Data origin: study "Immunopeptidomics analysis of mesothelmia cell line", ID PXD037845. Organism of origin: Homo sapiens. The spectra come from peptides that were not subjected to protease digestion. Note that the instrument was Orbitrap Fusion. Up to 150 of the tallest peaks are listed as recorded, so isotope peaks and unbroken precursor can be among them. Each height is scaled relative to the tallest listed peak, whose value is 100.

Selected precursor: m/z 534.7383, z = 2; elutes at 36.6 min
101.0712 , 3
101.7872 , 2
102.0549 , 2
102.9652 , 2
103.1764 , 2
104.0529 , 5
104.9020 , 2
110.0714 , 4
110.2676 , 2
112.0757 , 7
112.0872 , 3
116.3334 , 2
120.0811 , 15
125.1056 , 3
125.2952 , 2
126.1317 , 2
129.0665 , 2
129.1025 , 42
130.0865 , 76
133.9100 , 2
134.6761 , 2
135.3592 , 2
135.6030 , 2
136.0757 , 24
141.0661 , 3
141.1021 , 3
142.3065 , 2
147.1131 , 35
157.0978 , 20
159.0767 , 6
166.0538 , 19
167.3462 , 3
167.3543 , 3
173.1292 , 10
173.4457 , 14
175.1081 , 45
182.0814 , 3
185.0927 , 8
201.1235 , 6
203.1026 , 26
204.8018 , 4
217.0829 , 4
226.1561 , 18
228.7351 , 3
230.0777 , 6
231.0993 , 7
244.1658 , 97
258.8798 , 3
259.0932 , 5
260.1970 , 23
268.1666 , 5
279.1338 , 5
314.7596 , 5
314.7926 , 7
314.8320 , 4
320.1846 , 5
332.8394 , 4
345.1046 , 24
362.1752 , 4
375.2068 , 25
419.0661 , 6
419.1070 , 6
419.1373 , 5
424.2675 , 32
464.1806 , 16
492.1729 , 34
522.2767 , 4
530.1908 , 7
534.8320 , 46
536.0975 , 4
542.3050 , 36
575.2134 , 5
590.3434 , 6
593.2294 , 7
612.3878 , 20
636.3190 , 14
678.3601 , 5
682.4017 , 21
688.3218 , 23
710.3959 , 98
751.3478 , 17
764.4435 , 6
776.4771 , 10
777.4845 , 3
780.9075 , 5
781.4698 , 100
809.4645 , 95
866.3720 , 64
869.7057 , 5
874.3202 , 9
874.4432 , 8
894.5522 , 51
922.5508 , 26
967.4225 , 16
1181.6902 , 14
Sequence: TTDDNFMPK - very high
Error: +2.5 ppm
Share of listed intensity explained: 38%
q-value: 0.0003
Protein: E3 ubiquitin-protein ligase HECTD3 (HECTD3, Q5T447)
Location: 300-308
Precursor neutral mass: 1067.462 Da
Residues the ladder does not order: none
Fragment assignments:
244.1658: y2
130.0865: y1-NH3
866.3720: y7
175.1081: a2
129.1025: y1-H2O
147.1131: y1
492.1729: int DDNF
203.1026: b2
375.2068: y3
345.1046: int DDN
226.1561: y2-H2O
751.3478: y6
967.4225: y8
120.0811: F immonium
636.3190: y5
185.0927: b2-H2O
104.0529: M immonium
522.2767: y4